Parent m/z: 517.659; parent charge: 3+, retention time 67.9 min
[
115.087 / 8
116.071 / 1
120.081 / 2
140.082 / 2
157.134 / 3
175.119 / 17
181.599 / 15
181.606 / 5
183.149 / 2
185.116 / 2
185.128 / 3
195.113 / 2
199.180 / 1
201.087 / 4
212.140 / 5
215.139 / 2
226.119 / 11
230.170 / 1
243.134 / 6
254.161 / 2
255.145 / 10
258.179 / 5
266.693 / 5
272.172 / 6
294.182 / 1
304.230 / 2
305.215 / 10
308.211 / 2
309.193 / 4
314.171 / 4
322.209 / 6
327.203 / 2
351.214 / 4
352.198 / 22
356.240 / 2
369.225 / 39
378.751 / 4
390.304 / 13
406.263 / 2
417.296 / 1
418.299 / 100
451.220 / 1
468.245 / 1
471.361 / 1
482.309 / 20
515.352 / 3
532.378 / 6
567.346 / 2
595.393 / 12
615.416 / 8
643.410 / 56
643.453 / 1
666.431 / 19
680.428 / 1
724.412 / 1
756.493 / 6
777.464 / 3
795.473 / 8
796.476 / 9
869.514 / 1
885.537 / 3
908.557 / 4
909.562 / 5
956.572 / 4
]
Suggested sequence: (+304.21)-LPQLEALLPPR
Probability correct: 99%
Calculated monoisotopic mass: 1549.9517 Da
Bonds covered: 10 of 10
Precursor neutral mass: 1549.955 Da
Peaks accounted for: 175.119 y1, 272.172 y2, 369.225 y3, 185.116 y3++, 482.309 y4, 595.393 y5, 666.431 y6, 795.473 y7, 908.557 y8, 418.299 b1, 515.352 b2, 643.410 b3, 756.493 b4, 885.537 b5, 956.572 b6, 254.161 y2-H2O, 255.145 y2-NH3, 351.214 y3-H2O, 352.198 y3-NH3, 777.464 y7-H2O, 390.304 a1, 615.416 a3, 157.134 int. AL-CO, 185.128 int. AL, 195.113 int. PP, 201.087 int. EA, 215.139 int. LE-CO, 226.119 int. PQ, 243.134 int. LE, 314.171 int. LEA, 468.245 int. PQLE, 305.215 tag ion

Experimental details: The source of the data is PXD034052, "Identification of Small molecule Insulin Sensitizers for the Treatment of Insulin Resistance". Biological source: Mus musculus. Experimental condition: multiplex: pooled TMTpro-16plex channels of mixed experimental conditions. The proteins underwent trypsin digestion. Spectra were recorded on Orbitrap Eclipse using HCD fragmentation.